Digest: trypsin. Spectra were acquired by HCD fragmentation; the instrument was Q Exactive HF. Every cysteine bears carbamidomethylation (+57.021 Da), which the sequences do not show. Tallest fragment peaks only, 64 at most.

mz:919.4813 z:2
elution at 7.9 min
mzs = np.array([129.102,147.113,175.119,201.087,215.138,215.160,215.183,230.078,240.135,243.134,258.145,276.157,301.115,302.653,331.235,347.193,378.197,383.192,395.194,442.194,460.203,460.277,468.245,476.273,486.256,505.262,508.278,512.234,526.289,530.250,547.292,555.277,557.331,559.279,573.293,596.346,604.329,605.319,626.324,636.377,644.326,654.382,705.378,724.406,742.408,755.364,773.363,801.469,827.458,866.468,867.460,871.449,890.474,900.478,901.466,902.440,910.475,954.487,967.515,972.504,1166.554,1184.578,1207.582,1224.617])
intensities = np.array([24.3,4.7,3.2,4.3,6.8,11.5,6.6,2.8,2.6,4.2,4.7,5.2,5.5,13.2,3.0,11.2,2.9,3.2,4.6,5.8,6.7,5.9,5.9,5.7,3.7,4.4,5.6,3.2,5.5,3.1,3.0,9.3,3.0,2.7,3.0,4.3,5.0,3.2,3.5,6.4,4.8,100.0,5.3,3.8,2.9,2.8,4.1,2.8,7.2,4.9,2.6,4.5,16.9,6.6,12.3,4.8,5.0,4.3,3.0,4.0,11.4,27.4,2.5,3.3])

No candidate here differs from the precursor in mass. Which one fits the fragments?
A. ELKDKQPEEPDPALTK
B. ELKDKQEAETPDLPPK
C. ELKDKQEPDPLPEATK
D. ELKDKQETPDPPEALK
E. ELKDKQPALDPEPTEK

It's D: ELKDKQETPDPPEALK. For the b and y ions, the match counts are 5 for A, 7 for B, 7 for C, 14 for D and 6 for E.

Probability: 99%
Peak identities:
129.102  y1-H2O
147.113  y1
201.087  int EA
215.138  a2
243.134  b2
331.235  y3
395.194  int PPEA
460.277  y4
468.245  b4-H2O
486.256  b4
508.278  int PPEAL
557.331  y5
596.346  b5-H2O
636.377  y6-H2O
654.382  y6
724.406  b6-H2O
742.408  b6
866.468  y8
871.449  b7
910.475  precursor-H2O++
954.487  b8-H2O
967.515  y9
972.504  b8
1184.578  b10
1207.582  y11-NH3
1224.617  y11